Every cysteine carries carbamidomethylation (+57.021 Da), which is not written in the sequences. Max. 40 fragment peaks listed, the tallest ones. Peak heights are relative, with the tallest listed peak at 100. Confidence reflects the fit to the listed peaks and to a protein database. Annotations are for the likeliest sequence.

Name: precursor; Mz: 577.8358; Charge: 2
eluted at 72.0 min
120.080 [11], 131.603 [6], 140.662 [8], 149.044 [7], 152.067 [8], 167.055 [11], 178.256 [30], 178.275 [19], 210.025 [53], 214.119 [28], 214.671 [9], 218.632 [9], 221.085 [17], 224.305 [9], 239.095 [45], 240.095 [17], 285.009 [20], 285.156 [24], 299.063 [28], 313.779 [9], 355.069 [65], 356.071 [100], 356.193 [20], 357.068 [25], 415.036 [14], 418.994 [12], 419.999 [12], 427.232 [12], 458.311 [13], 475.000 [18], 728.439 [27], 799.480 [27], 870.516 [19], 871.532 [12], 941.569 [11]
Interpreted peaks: 458.311 [y4], 728.439 [y7], 799.480 [y8], 870.516 [y9], 214.119 [b2], 285.156 [b3], 356.193 [b4], 427.232 [b5]
Top hit: [Carbamyl]-AVAAAAQAGLLR, low
Precursor neutral mass: 1153.657 Da

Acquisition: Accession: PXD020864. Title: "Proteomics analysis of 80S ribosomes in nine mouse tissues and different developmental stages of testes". This one is from Mus musculus. The sample: material: testis; time: adult; extract: 80S ribosome (monosome) proteins. The digest was prepared with trypsin. Acquisition: HCD on Orbitrap Fusion Lumos.